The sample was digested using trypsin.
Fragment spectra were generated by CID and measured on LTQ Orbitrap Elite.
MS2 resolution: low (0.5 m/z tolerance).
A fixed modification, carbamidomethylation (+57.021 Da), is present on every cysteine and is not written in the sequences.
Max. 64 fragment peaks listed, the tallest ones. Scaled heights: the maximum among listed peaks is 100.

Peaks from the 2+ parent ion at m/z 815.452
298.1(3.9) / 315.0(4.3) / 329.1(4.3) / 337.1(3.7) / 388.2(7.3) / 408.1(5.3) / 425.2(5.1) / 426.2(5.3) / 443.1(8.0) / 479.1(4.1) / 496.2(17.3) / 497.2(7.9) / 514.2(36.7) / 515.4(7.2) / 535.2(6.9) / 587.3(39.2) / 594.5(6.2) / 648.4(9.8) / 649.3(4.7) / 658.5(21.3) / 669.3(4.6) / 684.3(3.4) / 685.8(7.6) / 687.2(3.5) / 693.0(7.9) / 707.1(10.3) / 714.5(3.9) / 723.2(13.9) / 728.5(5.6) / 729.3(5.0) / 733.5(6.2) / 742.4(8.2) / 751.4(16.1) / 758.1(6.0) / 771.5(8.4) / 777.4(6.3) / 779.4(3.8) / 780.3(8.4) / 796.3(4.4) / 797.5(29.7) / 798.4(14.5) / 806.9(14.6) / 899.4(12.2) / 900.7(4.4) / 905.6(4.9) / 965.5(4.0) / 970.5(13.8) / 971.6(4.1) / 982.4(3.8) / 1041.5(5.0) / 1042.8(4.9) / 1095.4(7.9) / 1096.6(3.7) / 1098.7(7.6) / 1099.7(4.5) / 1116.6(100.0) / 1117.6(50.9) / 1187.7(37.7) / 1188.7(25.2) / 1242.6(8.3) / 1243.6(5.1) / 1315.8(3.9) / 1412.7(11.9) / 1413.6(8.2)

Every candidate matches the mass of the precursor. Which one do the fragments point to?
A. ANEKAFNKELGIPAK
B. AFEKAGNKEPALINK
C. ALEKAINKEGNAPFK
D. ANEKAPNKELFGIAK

D

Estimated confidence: near certain
Ions assigned: b_3-NH3 at 298.1, b_3 at 315.0, y_4 at 388.2, b_4-H2O at 425.2, b_4-NH3 at 426.2, b_4 at 443.1, b_5-H2O at 496.2, b_5 at 514.2, b_5 13C at 515.4, y_5 at 535.2, y_6 at 648.4, y_6 13C at 649.3, y_12++ at 658.5, y_13++ at 723.2, b_14++ at 742.4, y_7 at 777.4, y_14++ at 780.3, y_8 at 905.6, b_9-NH3 at 965.5, b_9 at 982.4, b_10 at 1095.4, b_10 13C at 1096.6, y_10-H2O at 1098.7, y_10-H2O 13C at 1099.7, y_10 at 1116.6, y_10 13C at 1117.6, y_11 at 1187.7, y_11 13C at 1188.7, b_11 at 1242.6, b_11 13C at 1243.6, y_12 at 1315.8, b_13 at 1412.7, b_13 13C at 1413.6